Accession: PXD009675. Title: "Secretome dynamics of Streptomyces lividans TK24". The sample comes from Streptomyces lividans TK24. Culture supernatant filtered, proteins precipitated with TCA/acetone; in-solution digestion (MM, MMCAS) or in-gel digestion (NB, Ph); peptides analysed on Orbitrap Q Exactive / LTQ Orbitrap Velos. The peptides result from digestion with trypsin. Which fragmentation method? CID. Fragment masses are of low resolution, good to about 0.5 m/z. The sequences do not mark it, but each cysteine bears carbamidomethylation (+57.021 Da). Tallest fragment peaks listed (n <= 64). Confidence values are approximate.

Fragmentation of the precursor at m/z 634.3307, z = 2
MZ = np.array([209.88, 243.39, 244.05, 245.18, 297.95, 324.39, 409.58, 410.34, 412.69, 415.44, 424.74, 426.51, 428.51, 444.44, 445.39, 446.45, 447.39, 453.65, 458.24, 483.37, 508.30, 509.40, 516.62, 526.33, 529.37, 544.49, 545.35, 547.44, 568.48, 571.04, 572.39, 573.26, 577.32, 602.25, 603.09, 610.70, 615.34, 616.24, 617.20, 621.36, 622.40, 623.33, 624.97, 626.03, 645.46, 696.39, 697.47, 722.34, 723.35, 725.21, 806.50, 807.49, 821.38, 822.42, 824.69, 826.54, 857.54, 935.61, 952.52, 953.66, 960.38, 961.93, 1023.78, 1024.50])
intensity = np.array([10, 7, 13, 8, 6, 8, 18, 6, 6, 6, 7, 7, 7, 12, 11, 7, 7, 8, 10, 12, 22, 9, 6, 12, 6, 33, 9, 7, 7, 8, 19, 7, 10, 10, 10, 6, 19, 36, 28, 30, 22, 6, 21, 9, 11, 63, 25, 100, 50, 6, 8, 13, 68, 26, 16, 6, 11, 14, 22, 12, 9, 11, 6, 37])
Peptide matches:
1. M(+15.99)PAQQPGAQVPK (confidence 0.90)
Modifications: oxidation on M1
Calculated mass: 1266.6391 Da
Matched intensity: 25%
Bond coverage: 4 of 11
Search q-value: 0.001
Precursor neutral mass: 1266.647 Da
Explained peaks: 244.05 y2, 297.95 b3-18, 412.69 y8^2, 444.44 b4, 572.39 b5, 573.26 b5+i, 696.39 y7, 697.47 y7+i, 806.50 y8-18, 807.49 y8-17, 824.69 y8, 952.52 y9, 953.66 y9+i, 1024.50 b10